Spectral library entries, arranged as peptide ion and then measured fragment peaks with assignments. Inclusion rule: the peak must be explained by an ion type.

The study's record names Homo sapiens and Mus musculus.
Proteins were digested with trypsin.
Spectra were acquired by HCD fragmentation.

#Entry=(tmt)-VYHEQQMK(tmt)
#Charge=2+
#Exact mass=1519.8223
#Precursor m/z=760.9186
m/z	Relative intensity	Ion
110.07	0.07	Imm-H
230.17	1.00	tag ion
301.24	0.27	a1
329.24	0.33	b1
376.27	0.27	y1
492.30	0.19	b2
507.32	0.08	y2
601.36	0.11	a3
629.36	0.09	b3
635.37	0.07	y3
758.40	0.08	b4
763.43	0.09	y4
892.47	0.09	y5
END
Estimated probability: 99%